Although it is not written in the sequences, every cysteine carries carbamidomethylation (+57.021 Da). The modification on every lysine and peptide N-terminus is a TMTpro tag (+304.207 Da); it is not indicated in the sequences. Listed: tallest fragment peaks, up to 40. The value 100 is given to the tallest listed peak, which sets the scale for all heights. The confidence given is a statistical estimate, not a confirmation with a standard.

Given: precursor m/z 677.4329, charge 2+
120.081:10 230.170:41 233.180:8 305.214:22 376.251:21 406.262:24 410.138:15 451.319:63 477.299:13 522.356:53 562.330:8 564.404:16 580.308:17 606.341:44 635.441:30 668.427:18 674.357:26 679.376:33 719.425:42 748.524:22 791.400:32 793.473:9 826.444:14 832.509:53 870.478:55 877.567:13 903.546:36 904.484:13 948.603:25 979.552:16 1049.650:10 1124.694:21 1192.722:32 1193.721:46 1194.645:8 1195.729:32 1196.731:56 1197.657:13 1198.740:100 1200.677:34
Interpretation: TAELLAK
Estimated confidence: 99%
Modifications: only the fixed ones
Molecular formula: C49[13C]14H110N10[15N]4O17
Monoisotopic mass: 1352.8524 Da
Intensity explained: 40%
Bond coverage: 6 of 6
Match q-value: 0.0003
Protein: RNA polymerase-associated protein RTF1 homolog (RTF1, Q92541)
Precursor neutral mass: 1352.851 Da
Stretches of unproven order: none
Annotation: cleaved tag at 305.214, b1 at 406.262, y1 at 451.319, b2 at 477.299, y2 at 522.356, b3 at 606.341, y3 at 635.441, parent-H2O++ at 668.427, b4 at 719.425, y4 at 748.524, b5 at 832.509, y5 at 877.567, b6 at 903.546, y6 at 948.603

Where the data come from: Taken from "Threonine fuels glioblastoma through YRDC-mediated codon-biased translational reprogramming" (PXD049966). The biological material was derived from Homo sapiens. Proteolysis: trypsin. Instrument: Orbitrap Fusion Lumos (fragmentation by HCD).